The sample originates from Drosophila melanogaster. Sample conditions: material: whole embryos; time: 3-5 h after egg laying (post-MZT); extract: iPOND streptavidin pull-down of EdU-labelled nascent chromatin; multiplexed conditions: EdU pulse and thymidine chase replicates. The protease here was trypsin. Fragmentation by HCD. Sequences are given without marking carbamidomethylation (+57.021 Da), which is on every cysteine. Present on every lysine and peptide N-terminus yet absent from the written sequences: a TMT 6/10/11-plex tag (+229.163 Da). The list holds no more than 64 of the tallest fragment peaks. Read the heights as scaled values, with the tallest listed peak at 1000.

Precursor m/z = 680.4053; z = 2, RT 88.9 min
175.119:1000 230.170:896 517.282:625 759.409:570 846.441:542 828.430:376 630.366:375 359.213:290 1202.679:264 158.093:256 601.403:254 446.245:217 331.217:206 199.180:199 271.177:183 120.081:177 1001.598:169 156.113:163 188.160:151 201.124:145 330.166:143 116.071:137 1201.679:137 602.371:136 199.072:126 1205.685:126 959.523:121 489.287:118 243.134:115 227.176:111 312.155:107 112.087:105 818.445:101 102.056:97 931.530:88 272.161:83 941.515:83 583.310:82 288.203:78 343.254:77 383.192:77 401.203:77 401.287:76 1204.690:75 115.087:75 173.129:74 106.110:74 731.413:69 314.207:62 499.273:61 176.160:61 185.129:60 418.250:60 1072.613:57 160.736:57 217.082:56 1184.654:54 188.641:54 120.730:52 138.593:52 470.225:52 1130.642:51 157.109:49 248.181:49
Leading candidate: ESALESLLLR - secure, 99%
Modified residues: only the fixed ones
Formula: C57[13C]4H107N14[15N]O19
Precursor mass error: -0.9 ppm
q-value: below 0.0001
Protein match: Nuclear cap-binding protein subunit 1 (Cbp80, Q7K4N3)
Position in protein: 192-201
Protein's organism: Drosophila melanogaster
Interpreted peaks: 175.119 is y1 | 288.203 is y2 | 401.287 is y3 | 601.403 is y5 | 1001.598 is y9 | 359.213 is b1 | 446.245 is b2 | 517.282 is b3 | 630.366 is b4 | 759.409 is b5 | 846.441 is b6 | 959.523 is b7 | 1072.613 is b8 | 157.109 is y1-H2O | 158.093 is y1-NH3 | 271.177 is y2-NH3 | 499.273 is b3-H2O | 828.430 is b6-H2O | 941.515 is b7-H2O | 331.217 is a1 | 418.250 is a2 | 489.287 is a3 | 602.371 is a4 | 731.413 is a5 | 818.445 is a6 | 931.530 is a7 | 173.129 is int(SL-CO) | 185.129 is int(AL) | 199.072 is int(ES-H2O) | 199.180 is int(LL-CO) | 201.124 is int(SL) | 217.082 is int(ES) | 227.176 is int(LL) | 243.134 is int(LE) | 272.161 is int(SAL) | 312.155 is int(LES-H2O) | 314.207 is int(SLL) | 330.166 is int(LES) | 401.203 is int(SALE) | 102.056 is imm. E | 112.087 is imm. R-NH3 | 230.170 is whole tag